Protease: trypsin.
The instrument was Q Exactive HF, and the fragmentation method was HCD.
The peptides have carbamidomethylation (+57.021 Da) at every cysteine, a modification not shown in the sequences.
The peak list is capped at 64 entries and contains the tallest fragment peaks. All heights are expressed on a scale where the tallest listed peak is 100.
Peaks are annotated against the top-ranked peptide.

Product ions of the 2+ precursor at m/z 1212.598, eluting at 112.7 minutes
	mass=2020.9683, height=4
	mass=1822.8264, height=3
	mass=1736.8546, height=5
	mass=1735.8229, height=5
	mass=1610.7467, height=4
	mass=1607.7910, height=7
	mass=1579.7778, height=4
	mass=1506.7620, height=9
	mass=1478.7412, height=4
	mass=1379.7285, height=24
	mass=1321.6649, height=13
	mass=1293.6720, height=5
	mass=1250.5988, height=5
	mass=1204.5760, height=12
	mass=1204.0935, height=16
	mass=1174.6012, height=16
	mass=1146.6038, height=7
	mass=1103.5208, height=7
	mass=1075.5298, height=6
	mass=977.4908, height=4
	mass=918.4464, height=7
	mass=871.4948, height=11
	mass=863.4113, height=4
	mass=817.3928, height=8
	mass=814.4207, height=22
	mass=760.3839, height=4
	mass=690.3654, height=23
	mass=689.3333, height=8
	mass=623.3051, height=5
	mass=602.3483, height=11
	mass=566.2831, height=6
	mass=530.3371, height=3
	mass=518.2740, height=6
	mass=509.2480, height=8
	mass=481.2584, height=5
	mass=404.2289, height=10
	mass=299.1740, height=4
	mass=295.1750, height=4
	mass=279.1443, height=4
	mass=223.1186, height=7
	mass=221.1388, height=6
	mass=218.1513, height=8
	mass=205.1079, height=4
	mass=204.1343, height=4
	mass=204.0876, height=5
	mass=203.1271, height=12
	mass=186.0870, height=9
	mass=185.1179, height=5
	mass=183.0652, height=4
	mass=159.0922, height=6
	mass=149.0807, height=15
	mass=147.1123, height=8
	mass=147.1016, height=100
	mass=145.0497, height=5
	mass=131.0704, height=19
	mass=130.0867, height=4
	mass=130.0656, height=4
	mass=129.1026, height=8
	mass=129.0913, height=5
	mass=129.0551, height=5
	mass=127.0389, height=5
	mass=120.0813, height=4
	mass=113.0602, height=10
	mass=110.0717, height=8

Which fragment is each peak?
imm(F) at 120.0813; y1-H2O at 129.1026; y1-NH3 at 130.0867; y1 at 147.1123; imm(W) at 159.0922; b2 at 186.0870; y2 at 218.1513; b3 at 299.1740; y3 at 404.2289; y4 at 518.2740; b5 at 602.3483; y6 at 689.3333; y7 at 760.3839; b7 at 814.4207; y8 at 817.3928; y16++ at 863.4113; y9 at 918.4464; b9 at 1075.5298; y11 at 1103.5208; a10 at 1146.6038; b10 at 1174.6012; precursor-NH3++ at 1204.0935; y12 at 1250.5988; a11 at 1293.6720; b11 at 1321.6649; y14-H2O at 1478.7412; b13 at 1506.7620; b14 at 1607.7910; y15 at 1610.7467; b16 at 1735.8229; y17 at 1822.8264; b19 at 2020.9683

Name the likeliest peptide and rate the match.
- GQIFRPDNFVFGQTGAGNNWAK 99%

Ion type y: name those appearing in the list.
y1, y2, y3, y4, y6, y7, y8, y9, y11, y12, y15, y16 and y17.

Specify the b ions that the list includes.
b2, b3, b5, b7, b9, b10, b11, b13, b14, b16 and b19.